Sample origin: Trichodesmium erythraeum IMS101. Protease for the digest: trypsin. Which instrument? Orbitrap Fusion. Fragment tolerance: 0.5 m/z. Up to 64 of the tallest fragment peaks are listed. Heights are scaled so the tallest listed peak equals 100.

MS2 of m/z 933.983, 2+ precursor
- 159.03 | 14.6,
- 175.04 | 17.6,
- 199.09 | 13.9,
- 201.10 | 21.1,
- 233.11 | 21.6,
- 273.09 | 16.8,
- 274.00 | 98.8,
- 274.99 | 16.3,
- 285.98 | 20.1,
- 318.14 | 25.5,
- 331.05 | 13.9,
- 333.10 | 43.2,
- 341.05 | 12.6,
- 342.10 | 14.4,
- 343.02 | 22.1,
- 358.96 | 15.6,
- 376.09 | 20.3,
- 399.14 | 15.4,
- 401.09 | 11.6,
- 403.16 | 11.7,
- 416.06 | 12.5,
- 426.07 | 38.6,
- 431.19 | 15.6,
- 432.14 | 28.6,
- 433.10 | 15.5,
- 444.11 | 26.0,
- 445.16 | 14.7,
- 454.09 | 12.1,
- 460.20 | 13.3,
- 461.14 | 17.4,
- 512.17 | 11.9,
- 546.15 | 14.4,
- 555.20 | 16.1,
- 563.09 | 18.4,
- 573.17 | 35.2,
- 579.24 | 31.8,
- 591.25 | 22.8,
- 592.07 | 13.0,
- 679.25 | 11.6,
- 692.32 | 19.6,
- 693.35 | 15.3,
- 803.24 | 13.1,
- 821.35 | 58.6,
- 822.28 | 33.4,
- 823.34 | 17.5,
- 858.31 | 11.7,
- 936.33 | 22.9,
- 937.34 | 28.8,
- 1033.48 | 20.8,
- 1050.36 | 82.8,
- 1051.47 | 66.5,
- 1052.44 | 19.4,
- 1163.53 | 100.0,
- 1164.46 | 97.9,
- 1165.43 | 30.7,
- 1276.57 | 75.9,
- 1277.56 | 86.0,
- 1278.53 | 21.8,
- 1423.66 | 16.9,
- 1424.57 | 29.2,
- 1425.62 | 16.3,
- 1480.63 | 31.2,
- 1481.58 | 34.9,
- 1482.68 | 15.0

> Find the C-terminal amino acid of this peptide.
Arginine, written R.

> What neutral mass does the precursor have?
1865.951 Da, which is the difference m/z − 1.00728 multiplied by 2.

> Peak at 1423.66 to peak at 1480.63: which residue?
Taking the difference yields 56.97, in agreement with glycine (G), residue mass 57.02.

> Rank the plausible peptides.
TGDLGFLLNDELFVTGR
Confidence: 0.99
Close rivals: -

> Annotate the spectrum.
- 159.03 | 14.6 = b2+,
- 175.04 | 17.6 = y1+,
- 199.09 | 13.9 = ?,
- 201.10 | 21.1 = ?,
- 233.11 | 21.6 = ?,
- 273.09 | 16.8 = ?,
- 274.00 | 98.8 = b3+,
- 274.99 | 16.3 = ?,
- 285.98 | 20.1 = ?,
- 318.14 | 25.5 = ?,
- 331.05 | 13.9 = ?,
- 333.10 | 43.2 = y3+,
- 341.05 | 12.6 = ?,
- 342.10 | 14.4 = ?,
- 343.02 | 22.1 = ?,
- 358.96 | 15.6 = ?,
- 376.09 | 20.3 = ?,
- 399.14 | 15.4 = ?,
- 401.09 | 11.6 = ?,
- 403.16 | 11.7 = ?,
- 416.06 | 12.5 = a5+,
- 426.07 | 38.6 = b5-H2O+,
- 431.19 | 15.6 = ?,
- 432.14 | 28.6 = y4+,
- 433.10 | 15.5 = ?,
- 444.11 | 26.0 = b5+,
- 445.16 | 14.7 = ?,
- 454.09 | 12.1 = ?,
- 460.20 | 13.3 = ?,
- 461.14 | 17.4 = ?,
- 512.17 | 11.9 = ?,
- 546.15 | 14.4 = ?,
- 555.20 | 16.1 = ?,
- 563.09 | 18.4 = a6+,
- 573.17 | 35.2 = b6-H2O+,
- 579.24 | 31.8 = y5+,
- 591.25 | 22.8 = b6+,
- 592.07 | 13.0 = ?,
- 679.25 | 11.6 = ?,
- 692.32 | 19.6 = y6+,
- 693.35 | 15.3 = ?,
- 803.24 | 13.1 = ?,
- 821.35 | 58.6 = y7+,
- 822.28 | 33.4 = y7+ isotope,
- 823.34 | 17.5 = ?,
- 858.31 | 11.7 = ?,
- 936.33 | 22.9 = y8+,
- 937.34 | 28.8 = ?,
- 1033.48 | 20.8 = ?,
- 1050.36 | 82.8 = y9+,
- 1051.47 | 66.5 = y9+ isotope,
- 1052.44 | 19.4 = ?,
- 1163.53 | 100.0 = y10+,
- 1164.46 | 97.9 = ?,
- 1165.43 | 30.7 = ?,
- 1276.57 | 75.9 = y11+,
- 1277.56 | 86.0 = ?,
- 1278.53 | 21.8 = ?,
- 1423.66 | 16.9 = y12+,
- 1424.57 | 29.2 = ?,
- 1425.62 | 16.3 = ?,
- 1480.63 | 31.2 = y13+,
- 1481.58 | 34.9 = y13+ isotope,
- 1482.68 | 15.0 = ?

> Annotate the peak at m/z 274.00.
m/z 274.00 = b3+; the first 3 residues (TGD), charge 1+.